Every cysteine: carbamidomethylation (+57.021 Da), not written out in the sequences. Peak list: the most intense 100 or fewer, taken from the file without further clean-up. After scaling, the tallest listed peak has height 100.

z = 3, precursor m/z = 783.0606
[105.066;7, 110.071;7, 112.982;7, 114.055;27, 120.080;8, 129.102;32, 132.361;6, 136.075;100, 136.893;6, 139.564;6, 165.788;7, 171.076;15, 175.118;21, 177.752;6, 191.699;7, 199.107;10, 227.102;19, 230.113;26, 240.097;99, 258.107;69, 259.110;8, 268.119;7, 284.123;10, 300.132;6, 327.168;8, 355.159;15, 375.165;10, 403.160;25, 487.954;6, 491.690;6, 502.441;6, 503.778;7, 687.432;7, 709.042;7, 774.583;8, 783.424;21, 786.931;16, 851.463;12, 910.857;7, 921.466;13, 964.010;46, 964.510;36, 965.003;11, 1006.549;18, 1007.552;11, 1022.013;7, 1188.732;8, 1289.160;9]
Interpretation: [+42.0106]-AGSYPEGAPAVLADKRQQFGSR
Conf.: high
Explained intensity: 70%
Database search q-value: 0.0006
Species: Homo sapiens
Measured neutral mass: 2346.160 Da
Residues the ladder does not order: P5-A8, P9-D14, K15-S21
Assigned peaks: b1 = 114.055 | immonium F = 120.080 | immonium Y = 136.075 | b2 = 171.076 | y1 = 175.118 | internal PE-CO = 199.107 | internal PE = 227.102 | a3 = 230.113 | b3-H2O = 240.097 | b3 = 258.107 | b3 isotope = 259.110 | internal PEG = 284.123 | internal PEGA = 355.159 | b4-H2O = 403.160 | y8^2+ = 503.778 | y14^2+ = 786.931 | y18^2+ = 964.010 | y18^2+ isotope = 964.510 | y8 = 1006.549 | y8 isotope = 1007.552

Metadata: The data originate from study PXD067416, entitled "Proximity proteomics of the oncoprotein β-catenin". The sample analysed here came from Homo sapiens. Recorded for this sample: strain: HEK293T; material: cells, streptavidin pull-down of biotinylated proteins; treatment: biotin; dose: 500 µM biotin; time: 3 h biotin labelling; medium: DMEM with 10% fetal bovine serum. For digestion, trypsin was used. The peptide ions were fragmented by HCD; the mass spectrometer was LTQ Orbitrap Velos.